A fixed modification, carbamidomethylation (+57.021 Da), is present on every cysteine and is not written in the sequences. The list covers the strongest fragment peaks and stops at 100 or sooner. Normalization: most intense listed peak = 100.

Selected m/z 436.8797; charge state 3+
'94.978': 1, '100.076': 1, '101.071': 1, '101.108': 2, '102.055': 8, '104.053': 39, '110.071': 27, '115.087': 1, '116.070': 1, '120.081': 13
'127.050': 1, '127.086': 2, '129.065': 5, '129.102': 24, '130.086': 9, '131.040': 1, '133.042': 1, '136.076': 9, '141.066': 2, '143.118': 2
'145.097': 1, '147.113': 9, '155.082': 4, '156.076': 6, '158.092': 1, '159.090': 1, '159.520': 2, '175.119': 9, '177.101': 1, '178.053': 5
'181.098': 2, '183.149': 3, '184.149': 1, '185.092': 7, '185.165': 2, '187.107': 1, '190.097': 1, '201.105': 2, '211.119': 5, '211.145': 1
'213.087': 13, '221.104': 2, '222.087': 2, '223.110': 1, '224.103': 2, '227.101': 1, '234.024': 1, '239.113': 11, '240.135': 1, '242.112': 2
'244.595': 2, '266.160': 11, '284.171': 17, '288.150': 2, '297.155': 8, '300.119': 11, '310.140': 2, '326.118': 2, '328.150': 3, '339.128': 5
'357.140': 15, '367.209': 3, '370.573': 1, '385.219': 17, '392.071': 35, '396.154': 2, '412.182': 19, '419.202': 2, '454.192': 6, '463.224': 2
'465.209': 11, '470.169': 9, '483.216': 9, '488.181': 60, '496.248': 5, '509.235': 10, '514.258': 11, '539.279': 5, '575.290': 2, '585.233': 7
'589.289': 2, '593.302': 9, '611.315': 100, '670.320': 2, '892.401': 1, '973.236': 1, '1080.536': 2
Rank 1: MPDSGPLPETHK (0.99)
Molecular formula: C56H89N15O19S; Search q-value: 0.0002; Residues the ladder does not order: M1-P2, D3-G5
Annotation: imm K 101.108; imm E 102.055; imm M 104.053; imm H 110.071; int(GP-CO) 127.086; y1-H2O 129.102; y1-NH3 130.086; y1 147.113; int(GP) 155.082; int(PL-CO) 183.149; int(PD-CO) 185.092; a2 201.105; int(TH-CO) 211.119; int(PL) 211.145; int(PD) 213.087; int(TH-H2O) 221.104; int(SGP-H2O) 224.103; int(PE) 227.101; int(TH) 239.113; int(SGP) 242.112; y2-H2O 266.160; y2 284.171; y5-H2O^2 297.155; int(PDS) 300.119; int(PET-H2O) 310.140; b3-H2O 326.118; int(PET) 328.150; int(PDSG) 357.140; y3-H2O 367.209; y3 385.219; int(PDSGP) 454.192; int(PETH) 465.209; b5-H2O 470.169; b5 488.181; y4-H2O 496.248; y4 514.258; b6 585.233; y5-H2O 593.302; y5 611.315; y10 1080.536

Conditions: Taxonomy: Homo sapiens. Recorded for this sample: material: cerebrospinal fluid. Proteins were digested with trypsin. Instrument = Q Exactive. Processing: isotope clusters collapsed and converted to charge 1; other peaks left as measured.